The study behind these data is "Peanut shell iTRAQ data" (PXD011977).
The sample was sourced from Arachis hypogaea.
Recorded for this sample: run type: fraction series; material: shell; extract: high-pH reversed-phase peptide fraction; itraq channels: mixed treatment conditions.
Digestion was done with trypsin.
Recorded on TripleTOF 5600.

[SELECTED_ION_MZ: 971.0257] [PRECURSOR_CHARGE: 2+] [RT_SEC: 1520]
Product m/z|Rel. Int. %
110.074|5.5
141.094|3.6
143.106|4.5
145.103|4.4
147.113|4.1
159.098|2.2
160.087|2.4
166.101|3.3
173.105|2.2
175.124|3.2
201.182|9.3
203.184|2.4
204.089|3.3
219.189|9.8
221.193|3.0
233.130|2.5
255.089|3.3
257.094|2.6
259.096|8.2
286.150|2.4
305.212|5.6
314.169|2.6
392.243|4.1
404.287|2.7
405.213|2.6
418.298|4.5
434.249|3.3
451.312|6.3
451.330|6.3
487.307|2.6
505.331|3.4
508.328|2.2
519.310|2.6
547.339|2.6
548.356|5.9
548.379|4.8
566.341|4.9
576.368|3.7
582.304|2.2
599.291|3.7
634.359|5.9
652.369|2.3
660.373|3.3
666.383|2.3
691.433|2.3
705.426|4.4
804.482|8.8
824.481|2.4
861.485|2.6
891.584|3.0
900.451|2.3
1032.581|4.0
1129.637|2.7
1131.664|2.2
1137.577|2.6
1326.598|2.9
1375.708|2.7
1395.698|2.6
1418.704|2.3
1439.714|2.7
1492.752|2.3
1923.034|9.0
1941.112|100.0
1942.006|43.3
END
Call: [+304.2054]-SIEAVVEVEDDK[+304.2054] (prob. 0.90)
Modifications: an iTRAQ 8-plex tag on the N-terminus and an iTRAQ 8-plex tag on K12; Chemical formula: C70[13C]14H141N19[15N]2O30; Precursor error: -10.0 ppm; Matched intensity: 15%; Cleavages seen: 8 of 11; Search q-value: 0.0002; Protein: Mce/MlaD domain-containing protein (Ahy_A07g031539, A0A445C4C4); Location: 177-188; Precursor neutral mass: 1940.037 Da; Order taken from the database: A4-V5, V6-E7, E9-D10
Explained peaks: intact tag (305.21) | b1 (392.24) | y1 (451.31) | b2-H2O (487.31) | b2 (505.33) | y2 (566.34) | b3 (634.36) | b5 (804.48) | b7 (1032.58) | b8 (1131.66) | y7 (1137.58) | b10 (1375.71) | y10-H2O (1418.70)